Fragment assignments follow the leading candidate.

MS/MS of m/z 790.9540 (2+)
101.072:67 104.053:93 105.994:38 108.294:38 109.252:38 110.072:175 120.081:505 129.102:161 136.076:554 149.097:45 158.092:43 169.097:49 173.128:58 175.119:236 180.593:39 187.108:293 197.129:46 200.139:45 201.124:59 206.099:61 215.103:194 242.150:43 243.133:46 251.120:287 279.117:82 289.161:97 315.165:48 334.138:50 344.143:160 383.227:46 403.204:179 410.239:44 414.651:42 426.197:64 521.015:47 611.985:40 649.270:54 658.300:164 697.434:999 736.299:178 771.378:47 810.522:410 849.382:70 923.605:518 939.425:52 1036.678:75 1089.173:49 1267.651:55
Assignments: y1 +R at 175.119, y7 at 697.434, y8 +L at 810.522, y9 +L at 923.605, y10 +L at 1036.678, b2 +DV at 215.103, b3 +E at 344.143, b6 +SNL at 658.300, b7 +L at 771.378, y1-NH3 at 158.092, a2 at 187.108, PA internal at 169.097, AGI internal at 242.150, SNL internal at 315.165, PAGIA internal at 410.239
Best candidate: DVESNLLLPAGIALR
Match probability: 0.99
PTMs: none | Error: +0.1 ppm | Explained intensity: 49% | Bond coverage: 7 of 14 | Organism: Homo sapiens | Neutral mass: 1579.893 Da | Specificity: one end was not made by the enzyme

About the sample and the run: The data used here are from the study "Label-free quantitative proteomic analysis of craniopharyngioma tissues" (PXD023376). The sample comes from Homo sapiens. The enzyme used for digestion was trypsin. Precursors were fragmented using HCD; instrument: Q Exactive Plus.